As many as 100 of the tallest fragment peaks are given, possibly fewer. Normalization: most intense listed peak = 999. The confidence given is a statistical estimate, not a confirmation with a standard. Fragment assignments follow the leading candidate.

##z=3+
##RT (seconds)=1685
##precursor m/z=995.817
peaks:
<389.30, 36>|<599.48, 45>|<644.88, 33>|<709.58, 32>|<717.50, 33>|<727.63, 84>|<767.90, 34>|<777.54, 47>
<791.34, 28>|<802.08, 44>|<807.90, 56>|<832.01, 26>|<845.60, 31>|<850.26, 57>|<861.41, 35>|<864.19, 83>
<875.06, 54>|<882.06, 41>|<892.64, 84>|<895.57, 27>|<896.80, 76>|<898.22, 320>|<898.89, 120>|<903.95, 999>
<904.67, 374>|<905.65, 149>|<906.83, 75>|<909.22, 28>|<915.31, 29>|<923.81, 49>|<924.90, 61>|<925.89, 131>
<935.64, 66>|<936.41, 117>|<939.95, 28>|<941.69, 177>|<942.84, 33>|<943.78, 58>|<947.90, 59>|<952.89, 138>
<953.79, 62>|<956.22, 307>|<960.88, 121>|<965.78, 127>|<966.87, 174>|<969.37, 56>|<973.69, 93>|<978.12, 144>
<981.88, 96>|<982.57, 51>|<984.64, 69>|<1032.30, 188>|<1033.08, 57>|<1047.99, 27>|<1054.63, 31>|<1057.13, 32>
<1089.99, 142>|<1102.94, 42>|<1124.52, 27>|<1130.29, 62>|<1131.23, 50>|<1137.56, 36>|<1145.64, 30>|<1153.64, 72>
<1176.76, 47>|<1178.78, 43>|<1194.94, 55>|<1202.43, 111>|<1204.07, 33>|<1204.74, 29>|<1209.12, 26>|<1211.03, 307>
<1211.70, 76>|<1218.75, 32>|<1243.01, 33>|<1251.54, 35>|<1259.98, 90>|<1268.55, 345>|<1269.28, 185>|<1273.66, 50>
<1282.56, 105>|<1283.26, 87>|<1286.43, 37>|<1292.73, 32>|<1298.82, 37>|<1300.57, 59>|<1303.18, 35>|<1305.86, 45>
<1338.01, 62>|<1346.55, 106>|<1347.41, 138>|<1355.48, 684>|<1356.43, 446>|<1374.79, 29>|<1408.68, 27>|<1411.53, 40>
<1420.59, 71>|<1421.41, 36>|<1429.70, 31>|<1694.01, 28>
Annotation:
y3 +LEK: 389.30
y5 +PL: 599.48
y6 +K: 727.63
y9 +C(cam)C(cam)E: 1176.76
y16^2: 981.88
y21^2: 1268.55
y22^3 +C(pam): 903.95
y22^2 or b22^2: 1355.48
First choice: YIC(pam)ENQDSISSKLKEC(cam)C(cam)EKPLLEK, probability 0.70

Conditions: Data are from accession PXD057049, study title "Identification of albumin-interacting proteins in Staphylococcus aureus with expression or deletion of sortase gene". The sample material stems from Staphylococcus aureus. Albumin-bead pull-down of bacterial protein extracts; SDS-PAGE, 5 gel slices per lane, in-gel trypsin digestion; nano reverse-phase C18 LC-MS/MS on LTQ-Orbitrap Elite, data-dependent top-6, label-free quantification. The sample: genotype: wild type; treatment: albumin bait; extract: albumin pull-down. The peptides result from digestion with trypsin. The instrument in this experiment was LTQ Orbitrap Elite; ions were fragmented by CID. MS2 resolution: low (0.5 m/z tolerance).